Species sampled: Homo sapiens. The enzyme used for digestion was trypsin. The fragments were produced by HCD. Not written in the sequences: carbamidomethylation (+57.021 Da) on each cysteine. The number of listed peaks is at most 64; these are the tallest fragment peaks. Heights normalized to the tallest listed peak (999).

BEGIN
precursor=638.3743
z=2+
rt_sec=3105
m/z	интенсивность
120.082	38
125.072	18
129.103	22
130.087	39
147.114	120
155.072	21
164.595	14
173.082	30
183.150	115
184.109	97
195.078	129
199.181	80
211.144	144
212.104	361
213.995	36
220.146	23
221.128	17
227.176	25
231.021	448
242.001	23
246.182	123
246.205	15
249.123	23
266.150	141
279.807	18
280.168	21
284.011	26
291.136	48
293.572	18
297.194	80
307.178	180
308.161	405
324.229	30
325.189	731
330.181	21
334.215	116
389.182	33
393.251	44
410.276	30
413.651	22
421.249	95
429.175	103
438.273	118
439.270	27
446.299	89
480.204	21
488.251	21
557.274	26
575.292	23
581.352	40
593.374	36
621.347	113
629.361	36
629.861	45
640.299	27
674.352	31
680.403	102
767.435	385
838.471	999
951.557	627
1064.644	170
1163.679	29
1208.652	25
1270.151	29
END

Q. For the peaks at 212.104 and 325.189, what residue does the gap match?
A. The observed gap, 113.085, agrees with the residue mass of leucine or isoleucine (L/I), 113.084.

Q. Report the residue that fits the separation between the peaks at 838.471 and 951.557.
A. The spacing of 113.086 matches leucine or isoleucine (L/I), whose residue mass is 113.084.

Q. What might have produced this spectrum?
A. NPLIASSFSLVK, confident

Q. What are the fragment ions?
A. 120.082 imm. F | 129.103 y(1)-H2O | 130.087 y(1)-NH3 | 147.114 y(1) | 183.150 internal PL-CO | 184.109 a(2) | 195.078 b(2)-NH3 | 199.181 internal LI-CO | 211.144 internal PL | 212.104 b(2) | 227.176 internal LI | 246.182 y(2) | 297.194 a(3) | 307.178 b(3)-H2O | 308.161 b(3)-NH3 | 324.229 internal PLI | 325.189 b(3) | 410.276 a(4) | 421.249 b(4)-NH3 | 438.273 b(4) | 446.299 y(4) | 581.352 y(11) 2+ | 593.374 y(5) | 629.361 prec-H2O 2+ | 629.861 prec-NH3 2+ | 680.403 y(6) | 767.435 y(7) | 838.471 y(8) | 951.557 y(9) | 1064.644 y(10)